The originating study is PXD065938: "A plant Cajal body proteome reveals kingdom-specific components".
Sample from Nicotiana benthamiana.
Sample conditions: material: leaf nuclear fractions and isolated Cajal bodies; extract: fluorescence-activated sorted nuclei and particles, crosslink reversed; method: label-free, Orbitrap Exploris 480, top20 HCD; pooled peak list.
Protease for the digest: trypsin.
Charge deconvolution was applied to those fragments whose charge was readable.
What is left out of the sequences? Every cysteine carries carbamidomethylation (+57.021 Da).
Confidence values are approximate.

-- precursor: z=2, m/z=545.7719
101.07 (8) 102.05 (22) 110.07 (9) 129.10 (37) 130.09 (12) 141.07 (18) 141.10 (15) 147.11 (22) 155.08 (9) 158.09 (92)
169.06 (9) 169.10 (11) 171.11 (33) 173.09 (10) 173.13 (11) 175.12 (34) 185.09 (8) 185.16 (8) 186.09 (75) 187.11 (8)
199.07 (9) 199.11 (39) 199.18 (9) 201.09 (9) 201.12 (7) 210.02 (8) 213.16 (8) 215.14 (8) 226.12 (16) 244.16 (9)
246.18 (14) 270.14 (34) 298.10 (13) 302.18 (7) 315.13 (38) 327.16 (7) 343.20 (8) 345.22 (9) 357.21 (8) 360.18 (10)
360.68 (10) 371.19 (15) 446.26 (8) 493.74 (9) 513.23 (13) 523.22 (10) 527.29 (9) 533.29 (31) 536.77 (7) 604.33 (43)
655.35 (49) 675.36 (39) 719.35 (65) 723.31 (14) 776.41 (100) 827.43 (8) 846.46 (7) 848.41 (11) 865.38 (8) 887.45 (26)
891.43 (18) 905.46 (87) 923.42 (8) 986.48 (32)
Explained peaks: 102.05 [imm E], 129.10 [y1-H2O+], 130.09 [y1-NH3+], 147.11 [y1+], 155.08 [int. TA-H2O], 158.09 [a2+], 169.06 [b2-NH3+], 173.09 [int. TA], 186.09 [b2+], 201.09 [int. AE], 246.18 [y2+], 298.10 [b3-NH3+], 315.13 [b3+], 357.21 [y3-H2O+], 446.26 [y4+], 533.29 [y5+], 536.77 [prec-H2O++], 604.33 [y6+], 675.36 [y7+], 776.41 [y8+], 887.45 [y9-H2O+], 905.46 [y9+]
Candidate sequences:
  NAETAASAQ(deam)VK [95%]
Mods: deamidation on Q9; Formula: C44H75N13O19; Calculated monoisotopic mass: 1089.5302 Da; Mass error: -0.9 ppm; Share of listed intensity explained: 53%; Observed mass: 1089.529 Da